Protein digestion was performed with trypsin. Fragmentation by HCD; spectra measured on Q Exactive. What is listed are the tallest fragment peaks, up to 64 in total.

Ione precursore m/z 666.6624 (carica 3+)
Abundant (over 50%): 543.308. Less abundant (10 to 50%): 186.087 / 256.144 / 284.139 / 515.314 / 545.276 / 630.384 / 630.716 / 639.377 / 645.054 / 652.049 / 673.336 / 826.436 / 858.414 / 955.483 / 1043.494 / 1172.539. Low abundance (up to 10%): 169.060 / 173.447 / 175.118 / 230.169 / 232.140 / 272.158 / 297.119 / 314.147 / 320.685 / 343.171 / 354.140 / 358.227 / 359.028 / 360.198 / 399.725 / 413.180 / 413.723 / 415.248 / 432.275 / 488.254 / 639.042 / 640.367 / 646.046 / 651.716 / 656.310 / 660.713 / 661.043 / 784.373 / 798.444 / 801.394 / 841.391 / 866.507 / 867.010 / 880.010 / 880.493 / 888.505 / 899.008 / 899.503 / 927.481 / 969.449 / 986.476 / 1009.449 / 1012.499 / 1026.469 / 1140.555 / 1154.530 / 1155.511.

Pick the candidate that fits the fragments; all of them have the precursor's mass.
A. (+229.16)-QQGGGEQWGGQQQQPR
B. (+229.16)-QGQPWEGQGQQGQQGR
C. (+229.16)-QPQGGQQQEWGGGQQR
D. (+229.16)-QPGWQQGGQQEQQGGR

B, (+229.16)-QGQPWEGQGQQGQQGR. Count the b and y ions that match: 3 for A, 19 for B, 5 for C and 6 for D.

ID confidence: secure
Peak identities: [(175.118, "y1"), (232.140, "y2"), (360.198, "y3"), (488.254, "y4"), (545.276, "y5"), (673.336, "y6"), (801.394, "y7"), (858.414, "y8"), (986.476, "y9"), (1043.494, "y10"), (1172.539, "y11"), (358.227, "b1"), (415.248, "b2"), (543.308, "b3"), (640.367, "b4"), (826.436, "b5"), (955.483, "b6"), (1012.499, "b7"), (1140.555, "b8"), (343.171, "y3-NH3"), (656.310, "y6-NH3"), (784.373, "y7-NH3"), (841.391, "y8-NH3"), (969.449, "y9-NH3"), (1026.469, "y10-NH3"), (1154.530, "y11-H2O"), (1155.511, "y11-NH3"), (515.314, "a3"), (798.444, "a5"), (927.481, "a6"), (186.087, "int GQ"), (256.144, "int PW-CO"), (284.139, "int PW"), (314.147, "int QGQ"), (413.180, "int PWE"), (230.169, "tag ion")]